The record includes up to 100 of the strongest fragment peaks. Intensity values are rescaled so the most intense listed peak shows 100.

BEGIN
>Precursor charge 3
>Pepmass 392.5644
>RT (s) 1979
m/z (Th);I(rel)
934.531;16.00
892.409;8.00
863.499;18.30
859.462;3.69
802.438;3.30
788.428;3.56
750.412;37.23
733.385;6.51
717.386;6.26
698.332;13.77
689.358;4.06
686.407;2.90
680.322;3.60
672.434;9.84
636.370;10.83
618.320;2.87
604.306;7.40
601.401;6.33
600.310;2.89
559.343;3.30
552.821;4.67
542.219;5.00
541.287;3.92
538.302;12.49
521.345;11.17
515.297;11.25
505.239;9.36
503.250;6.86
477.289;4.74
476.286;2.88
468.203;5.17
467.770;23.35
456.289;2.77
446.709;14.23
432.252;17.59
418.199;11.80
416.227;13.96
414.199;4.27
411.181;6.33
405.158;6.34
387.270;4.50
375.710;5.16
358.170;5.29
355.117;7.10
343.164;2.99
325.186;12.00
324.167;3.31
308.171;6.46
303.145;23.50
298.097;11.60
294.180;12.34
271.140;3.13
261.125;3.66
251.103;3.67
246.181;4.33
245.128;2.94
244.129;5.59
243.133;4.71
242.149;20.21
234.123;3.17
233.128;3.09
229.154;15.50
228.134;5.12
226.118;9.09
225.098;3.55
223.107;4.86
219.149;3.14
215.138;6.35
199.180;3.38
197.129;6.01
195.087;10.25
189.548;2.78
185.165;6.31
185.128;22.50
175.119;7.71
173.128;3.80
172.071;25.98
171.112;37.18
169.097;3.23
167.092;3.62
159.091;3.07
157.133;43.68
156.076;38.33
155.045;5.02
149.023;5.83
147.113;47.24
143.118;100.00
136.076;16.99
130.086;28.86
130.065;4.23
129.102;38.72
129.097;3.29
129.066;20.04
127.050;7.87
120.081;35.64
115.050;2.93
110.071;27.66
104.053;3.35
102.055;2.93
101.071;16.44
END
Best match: AGLALNDKFVK
Confidence in the match: high, 99%
Modifications: none
Elemental formula: C54H90N14O15
Mass error: +0.3 ppm
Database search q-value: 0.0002
From protein: Glyceraldehyde-3-phosphate dehydrogenase (LOC116300146, A0A6P8I9T7)
Observed mass: 1174.671 Da
Order taken from the database: none
Peaks accounted for: 147.113 -> y1; 246.181 -> y2; 197.129 -> y3++; 521.345 -> y4; 636.370 -> y5; 750.412 -> y6; 375.710 -> y6++; 863.499 -> y7; 432.252 -> y7++; 934.531 -> y8; 467.770 -> y8++; 552.821 -> y10++; 129.066 -> b2; 242.149 -> b3; 129.102 -> y1-H2O; 130.086 -> y1-NH3; 229.154 -> y2-NH3; 733.385 -> y6-NH3; 101.071 -> a2; 343.164 -> int. LND; 358.170 -> int. NDK; 414.199 -> int. ALND; 505.239 -> int. NDKF; 120.081 -> imm F

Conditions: The origin of the sample is Actinia fragacea. Sample details: extract: SDT buffer protein extract, trypsin digest. Cleavage enzyme: trypsin. MS instrument: Q Exactive HF.